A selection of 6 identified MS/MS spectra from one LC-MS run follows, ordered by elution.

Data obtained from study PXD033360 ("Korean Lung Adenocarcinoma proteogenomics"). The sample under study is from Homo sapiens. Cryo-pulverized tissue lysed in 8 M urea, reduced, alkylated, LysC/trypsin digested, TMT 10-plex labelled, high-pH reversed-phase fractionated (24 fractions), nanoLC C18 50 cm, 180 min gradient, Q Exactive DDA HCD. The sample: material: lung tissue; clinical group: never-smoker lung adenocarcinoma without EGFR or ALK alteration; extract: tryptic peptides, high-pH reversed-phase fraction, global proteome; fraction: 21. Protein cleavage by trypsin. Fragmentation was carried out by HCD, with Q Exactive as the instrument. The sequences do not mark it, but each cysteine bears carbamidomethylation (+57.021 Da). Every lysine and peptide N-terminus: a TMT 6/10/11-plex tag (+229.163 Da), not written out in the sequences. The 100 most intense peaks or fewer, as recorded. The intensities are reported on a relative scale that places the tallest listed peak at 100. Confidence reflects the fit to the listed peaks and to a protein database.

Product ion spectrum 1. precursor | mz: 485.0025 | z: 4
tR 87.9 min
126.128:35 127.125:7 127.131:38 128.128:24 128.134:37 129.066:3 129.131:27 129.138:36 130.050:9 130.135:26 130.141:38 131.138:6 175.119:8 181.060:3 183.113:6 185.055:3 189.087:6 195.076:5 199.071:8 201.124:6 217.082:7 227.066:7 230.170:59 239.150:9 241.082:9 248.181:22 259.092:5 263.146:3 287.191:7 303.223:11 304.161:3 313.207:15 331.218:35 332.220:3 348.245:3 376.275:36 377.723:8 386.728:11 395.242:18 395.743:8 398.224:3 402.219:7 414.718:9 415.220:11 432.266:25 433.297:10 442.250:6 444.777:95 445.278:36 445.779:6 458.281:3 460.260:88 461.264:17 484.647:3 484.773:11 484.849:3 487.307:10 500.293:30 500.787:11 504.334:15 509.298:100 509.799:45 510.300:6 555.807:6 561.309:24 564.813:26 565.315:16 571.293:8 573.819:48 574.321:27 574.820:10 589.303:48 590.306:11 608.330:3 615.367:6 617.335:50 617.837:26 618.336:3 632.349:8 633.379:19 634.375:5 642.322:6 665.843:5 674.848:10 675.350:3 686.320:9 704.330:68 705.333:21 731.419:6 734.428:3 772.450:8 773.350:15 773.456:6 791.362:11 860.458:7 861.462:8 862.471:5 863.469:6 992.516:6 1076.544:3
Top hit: TEEDSEEVREQK - 99%
Precursor error: +0.9 ppm; Cleavages seen: 11 of 11; Source protein: Hsp90 co-chaperone Cdc37 (CDC37, Q16543); Order not shown by the fragments: none
Interpreted peaks:
reporter ion 126.128
reporter ion 127.125
reporter ion 127.131
reporter ion 128.128
reporter ion 128.134
reporter ion 129.131
reporter ion 129.138
reporter ion 130.135
reporter ion 130.141
reporter ion 131.138
int(SE-CO) 189.087
int(SE-H2O) 199.071
int(SE) 217.082
whole tag 230.170
int(EE-H2O) 241.082
int(EE) 259.092
a1 303.223
b1 331.218
b1 M+1 332.220
y1 376.275
y4-NH3 2+ 386.728
y4 2+ 395.242
y4 2+ M+1 395.743
a2 432.266
b2-H2O 442.250
y5 2+ 444.777
y5 2+ M+1 445.278
y5 2+ M+2 445.779
b2 460.260
b2 M+1 461.264
y2-NH3 487.307
y6-H2O 2+ 500.293
y6-NH3 2+ 500.787
y2 504.334
y6 2+ 509.298
y6 2+ M+1 509.799
y6 2+ M+2 510.300
a3 561.309
y7-H2O 2+ 564.813
y7-H2O 2+ M+1 565.315
b3-H2O 571.293
y7 2+ 573.819
y7 2+ M+1 574.321
y7 2+ M+2 574.820
b3 589.303
b3 M+1 590.306
y8-H2O 2+ 608.330
y3-H2O 615.367
y8 2+ 617.335
y8 2+ M+1 617.837
y8 2+ M+2 618.336
y3 633.379
y9-H2O 2+ 665.843
y9 2+ 674.848
y9 2+ M+1 675.350
b4-H2O 686.320
b4 704.330
b4 M+1 705.333
y4-NH3 772.450
b5-H2O 773.350
y4-NH3 M+1 773.456
b5 791.362

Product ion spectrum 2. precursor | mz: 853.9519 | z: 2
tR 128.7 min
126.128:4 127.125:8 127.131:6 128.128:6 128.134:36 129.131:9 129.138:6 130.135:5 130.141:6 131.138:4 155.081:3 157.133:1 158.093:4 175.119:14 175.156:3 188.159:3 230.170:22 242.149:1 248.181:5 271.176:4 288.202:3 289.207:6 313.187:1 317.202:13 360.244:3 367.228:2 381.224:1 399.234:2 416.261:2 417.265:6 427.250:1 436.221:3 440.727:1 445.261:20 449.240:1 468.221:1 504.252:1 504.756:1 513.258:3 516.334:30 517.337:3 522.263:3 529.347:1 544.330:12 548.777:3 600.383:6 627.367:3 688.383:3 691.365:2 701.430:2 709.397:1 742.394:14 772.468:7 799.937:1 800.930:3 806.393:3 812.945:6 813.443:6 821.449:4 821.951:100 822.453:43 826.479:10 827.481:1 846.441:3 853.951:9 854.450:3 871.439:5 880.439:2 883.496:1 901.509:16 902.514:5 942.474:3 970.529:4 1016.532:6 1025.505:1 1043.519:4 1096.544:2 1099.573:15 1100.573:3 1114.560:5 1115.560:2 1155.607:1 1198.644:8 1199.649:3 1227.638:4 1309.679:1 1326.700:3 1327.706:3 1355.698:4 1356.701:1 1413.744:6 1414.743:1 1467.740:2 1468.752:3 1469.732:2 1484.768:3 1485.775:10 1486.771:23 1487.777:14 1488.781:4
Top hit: SQVM[+15.9949]DEATALQLR - 99%
Precursor error: +1.2 ppm; Cleavages seen: 12 of 12; Source protein: Plectin (PLEC, Q15149); Order not shown by the fragments: none
Interpreted peaks:
reporter ion 126.128
reporter ion 127.125
reporter ion 127.131
reporter ion 128.128
reporter ion 128.134
reporter ion 129.131
reporter ion 129.138
reporter ion 130.135
reporter ion 130.141
reporter ion 131.138
y1-NH3 158.093
y1 175.119
whole tag 230.170
y2-NH3 271.176
y2 288.202
a1 289.207
int(ALQ) 313.187
b1 317.202
y3-NH3 399.234
y3 416.261
a2 417.265
b2-H2O 427.250
b2 445.261
a3 516.334
a3 M+1 517.337
y4 529.347
b3 544.330
y5 600.383
b4-CH4SO 627.367
b4 691.365
y6 701.430
b5-CH4SO 742.394
y7 772.468
b5 806.393
prec-CH4SO 2+ 821.951
prec-CH4SO 2+ M+1 822.453
prec 2+ 853.951
prec 2+ M+1 854.450
b6-CH4SO 871.439
y8-H2O 883.496
y8 901.509
y8 M+1 902.514
b7-CH4SO 942.474
y9 1016.532
b8-CH4SO 1043.519
y10-CH4SO 1099.573
y10-CH4SO M+1 1100.573
b9-CH4SO 1114.560
b9-CH4SO M+1 1115.560
y11-CH4SO 1198.644
y11-CH4SO M+1 1199.649
b10-CH4SO 1227.638
y12-CH4SO 1326.700
y12-CH4SO M+1 1327.706
b11-CH4SO 1355.698
b11-CH4SO M+1 1356.701

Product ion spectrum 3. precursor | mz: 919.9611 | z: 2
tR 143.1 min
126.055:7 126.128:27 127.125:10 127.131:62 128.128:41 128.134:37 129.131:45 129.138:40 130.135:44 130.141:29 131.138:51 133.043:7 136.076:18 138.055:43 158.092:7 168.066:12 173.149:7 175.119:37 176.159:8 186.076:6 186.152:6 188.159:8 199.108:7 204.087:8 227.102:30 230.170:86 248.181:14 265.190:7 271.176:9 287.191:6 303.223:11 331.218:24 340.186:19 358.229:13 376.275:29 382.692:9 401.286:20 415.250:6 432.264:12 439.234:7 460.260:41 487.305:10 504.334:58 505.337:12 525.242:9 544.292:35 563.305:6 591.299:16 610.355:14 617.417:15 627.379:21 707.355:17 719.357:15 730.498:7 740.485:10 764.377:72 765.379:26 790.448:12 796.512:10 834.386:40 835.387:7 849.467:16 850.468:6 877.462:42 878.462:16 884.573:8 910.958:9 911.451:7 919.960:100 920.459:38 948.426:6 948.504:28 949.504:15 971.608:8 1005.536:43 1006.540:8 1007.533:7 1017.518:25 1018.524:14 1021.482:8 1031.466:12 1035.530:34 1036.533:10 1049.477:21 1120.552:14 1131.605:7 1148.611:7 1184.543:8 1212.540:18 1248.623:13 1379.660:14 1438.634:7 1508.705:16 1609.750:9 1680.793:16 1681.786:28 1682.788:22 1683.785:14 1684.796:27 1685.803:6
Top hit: TEMQDNTYPEILR - 99%
Precursor error: -0.4 ppm; Cleavages seen: 10 of 12; Source protein: ATP-dependent RNA helicase DHX15 (DHX15, O43143); Order not shown by the fragments: P9-E10
Interpreted peaks:
reporter ion 126.128
reporter ion 127.125
reporter ion 127.131
reporter ion 128.128
reporter ion 128.134
reporter ion 129.131
reporter ion 129.138
reporter ion 130.135
reporter ion 130.141
reporter ion 131.138
imm Y 136.076
y1-NH3 158.092
y1 175.119
whole tag 230.170
y2-NH3 271.176
a1 303.223
b1 331.218
int(PEI) 340.186
y3 401.286
a2 432.264
b2 460.260
a3 563.305
b3 591.299
y5-NH3 610.355
y5 627.379
b4 719.357
y6 790.448
b5 834.386
b5 M+1 835.387
prec-H2O 2+ 910.958
prec 2+ 919.960
prec 2+ M+1 920.459
b6 948.426
y8 1005.536
y8 M+1 1006.540
a7 1021.482
b7-H2O 1031.466
b7 1049.477
y9 1120.552
a8 1184.543
b8 1212.540
y10 1248.623
y11 1379.660
b10 1438.634
y12 1508.705

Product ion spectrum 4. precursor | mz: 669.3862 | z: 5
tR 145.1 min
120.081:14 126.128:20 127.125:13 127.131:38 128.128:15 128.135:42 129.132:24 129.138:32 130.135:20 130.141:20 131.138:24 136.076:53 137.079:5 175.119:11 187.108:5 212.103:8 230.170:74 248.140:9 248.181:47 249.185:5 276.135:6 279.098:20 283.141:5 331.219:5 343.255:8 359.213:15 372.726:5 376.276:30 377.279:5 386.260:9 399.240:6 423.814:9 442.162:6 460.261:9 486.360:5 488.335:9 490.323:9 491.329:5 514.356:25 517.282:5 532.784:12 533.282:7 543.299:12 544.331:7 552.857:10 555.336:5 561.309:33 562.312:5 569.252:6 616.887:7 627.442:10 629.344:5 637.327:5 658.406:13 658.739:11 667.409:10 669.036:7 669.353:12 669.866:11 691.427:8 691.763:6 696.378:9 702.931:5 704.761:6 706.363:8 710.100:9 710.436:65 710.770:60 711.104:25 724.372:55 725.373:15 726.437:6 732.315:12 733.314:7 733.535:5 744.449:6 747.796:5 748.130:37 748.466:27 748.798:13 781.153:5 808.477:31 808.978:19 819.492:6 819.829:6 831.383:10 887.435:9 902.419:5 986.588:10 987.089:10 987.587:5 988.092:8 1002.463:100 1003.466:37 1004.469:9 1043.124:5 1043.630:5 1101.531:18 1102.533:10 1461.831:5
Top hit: ETTYYDVLGVKPNATQEELKK - 99%
Precursor error: +1.6 ppm; Cleavages seen: 19 of 20; Source protein: DnaJ homolog subfamily A member 1 (DNAJA1, P31689); Order not shown by the fragments: P12-N13
Interpreted peaks:
reporter ion 126.128
reporter ion 127.125
reporter ion 127.131
reporter ion 128.128
reporter ion 128.135
reporter ion 129.132
reporter ion 129.138
reporter ion 130.135
reporter ion 130.141
reporter ion 131.138
imm Y 136.076
imm Y M+1 137.079
int(PN) 212.103
whole tag 230.170
int(YD) 279.098
int(PNA) 283.141
a1 331.219
b1 359.213
y1 376.276
y1 M+1 377.279
y3 2+ 423.814
int(YYD) 442.162
b2 460.261
y4 2+ 488.335
int(GVK) 514.356
b3-H2O 543.299
y5 2+ 552.857
b3 561.309
b3 M+1 562.312
y6 2+ 616.887
int(LGVK) 627.442
y11 3+ 658.406
y11 3+ M+1 658.739
y7 2+ 667.409
y12 3+ 691.427
y12 3+ M+1 691.763
a4 696.378
y8 2+ 702.931
b4-H2O 706.363
y13 3+ 710.436
y13 3+ M+1 710.770
y13 3+ M+2 711.104
b4 724.372
b4 M+1 725.373
y2 733.535
y14 3+ 748.130
y14 3+ M+1 748.466
y14 3+ M+2 748.798
y15 3+ 781.153
y10 2+ 808.477
y10 2+ M+1 808.978
y16 3+ 819.492
y16 3+ M+1 819.829
b5 887.435
b6 1002.463
b6 M+1 1003.466
b6 M+2 1004.469
b7 1101.531
b7 M+1 1102.533

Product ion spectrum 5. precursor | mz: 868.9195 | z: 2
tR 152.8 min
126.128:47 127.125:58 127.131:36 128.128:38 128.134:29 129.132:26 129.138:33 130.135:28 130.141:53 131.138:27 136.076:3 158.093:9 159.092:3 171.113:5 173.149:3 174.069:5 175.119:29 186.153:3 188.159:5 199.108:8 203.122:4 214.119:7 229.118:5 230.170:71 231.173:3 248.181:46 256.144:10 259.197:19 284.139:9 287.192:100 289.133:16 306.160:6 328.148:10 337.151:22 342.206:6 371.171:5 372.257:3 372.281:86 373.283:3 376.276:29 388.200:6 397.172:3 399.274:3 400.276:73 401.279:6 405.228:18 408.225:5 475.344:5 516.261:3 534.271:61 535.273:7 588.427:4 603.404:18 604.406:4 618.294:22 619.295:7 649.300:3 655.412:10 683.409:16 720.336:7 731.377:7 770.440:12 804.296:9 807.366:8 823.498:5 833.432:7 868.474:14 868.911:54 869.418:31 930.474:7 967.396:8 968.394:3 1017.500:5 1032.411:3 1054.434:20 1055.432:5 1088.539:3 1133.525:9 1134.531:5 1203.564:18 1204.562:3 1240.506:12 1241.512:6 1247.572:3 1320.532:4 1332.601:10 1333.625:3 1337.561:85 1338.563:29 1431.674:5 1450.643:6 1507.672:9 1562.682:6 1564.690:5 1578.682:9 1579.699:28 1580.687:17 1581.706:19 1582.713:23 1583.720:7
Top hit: GLPWSCSADEVMR - 99%
Precursor error: +1.1 ppm; Cleavages seen: 12 of 12; Source protein: Heterogeneous nuclear ribonucleoprotein H2 (HNRNPH2, P55795); Order not shown by the fragments: none
Interpreted peaks:
reporter ion 126.128
reporter ion 127.125
reporter ion 127.131
reporter ion 128.128
reporter ion 128.134
reporter ion 129.132
reporter ion 129.138
reporter ion 130.135
reporter ion 130.141
reporter ion 131.138
y1-NH3 158.093
imm W 159.092
y1 175.119
int(EV) 229.118
whole tag 230.170
whole tag M+1 231.173
int(PW-CO) 256.144
a1 259.197
int(PW) 284.139
b1 287.192
y2-NH3 289.133
y2 306.160
int(PWS) 371.171
a2 372.281
a2 M+1 373.283
y3-NH3 388.200
b2 400.276
b2 M+1 401.279
y3 405.228
y4-H2O 516.261
y4 534.271
y4 M+1 535.273
y5 649.300
a4 655.412
b4 683.409
y6 720.336
b5 770.440
y7 807.366
b6 930.474
y8 967.396
y8 M+1 968.394
b7 1017.500
y9 1054.434
y9 M+1 1055.432
b8 1088.539
b9 1203.564
b9 M+1 1204.562
y10 1240.506
y10 M+1 1241.512
y11-NH3 1320.532
b10 1332.601
y11 1337.561
y11 M+1 1338.563
b11 1431.674
y12 1450.643

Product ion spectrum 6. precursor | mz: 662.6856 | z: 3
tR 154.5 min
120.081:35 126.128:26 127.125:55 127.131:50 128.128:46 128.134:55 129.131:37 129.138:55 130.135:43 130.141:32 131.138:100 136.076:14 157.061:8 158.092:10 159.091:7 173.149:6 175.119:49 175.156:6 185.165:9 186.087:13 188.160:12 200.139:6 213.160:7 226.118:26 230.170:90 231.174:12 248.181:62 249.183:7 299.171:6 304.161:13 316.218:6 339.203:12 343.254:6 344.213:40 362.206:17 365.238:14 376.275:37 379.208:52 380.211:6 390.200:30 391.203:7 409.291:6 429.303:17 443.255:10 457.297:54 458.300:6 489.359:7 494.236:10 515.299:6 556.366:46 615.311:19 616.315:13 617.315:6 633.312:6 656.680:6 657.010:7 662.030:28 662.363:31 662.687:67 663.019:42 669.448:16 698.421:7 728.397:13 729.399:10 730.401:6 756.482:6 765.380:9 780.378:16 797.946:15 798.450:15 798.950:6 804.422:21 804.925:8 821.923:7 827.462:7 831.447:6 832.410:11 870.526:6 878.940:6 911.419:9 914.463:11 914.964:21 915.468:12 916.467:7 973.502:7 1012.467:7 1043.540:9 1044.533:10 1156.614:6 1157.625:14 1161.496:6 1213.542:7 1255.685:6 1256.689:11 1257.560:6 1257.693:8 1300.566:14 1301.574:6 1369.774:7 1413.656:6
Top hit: NIVLSGGSTMFRDFGR - 99%
Precursor error: -0.3 ppm; Cleavages seen: 9 of 15; Source protein: Actin-related protein 3 (ACTR3, P61158); Order not shown by the fragments: S8-R12, F14-G15
Interpreted peaks:
imm F 120.081
reporter ion 126.128
reporter ion 127.125
reporter ion 127.131
reporter ion 128.128
reporter ion 128.134
reporter ion 129.131
reporter ion 129.138
reporter ion 130.135
reporter ion 130.141
reporter ion 131.138
y1-NH3 158.092
y1 175.119
int(IV-CO) 185.165
int(IV) 213.160
whole tag 230.170
whole tag M+1 231.174
a1 316.218
b1 344.213
y3 379.208
y3 M+1 380.211
y6-H2O 2+ 390.200
a2 429.303
b2 457.297
b2 M+1 458.300
y4 494.236
b3 556.366
y5-NH3 633.312
prec-H2O 3+ 656.680
prec-H2O 3+ M+1 657.010
prec 3+ 662.687
prec 3+ M+1 663.019
b4 669.448
b5 756.482
y14 2+ 765.380
y6-NH3 780.378
b13 2+ 804.422
b13 2+ M+1 804.925
y15 2+ 821.923
b7 870.526
y7-NH3 911.419
y8-NH3 1012.467
y11-NH3 1213.542
y12-NH3 1300.566
y12-NH3 M+1 1301.574
y13-NH3 1413.656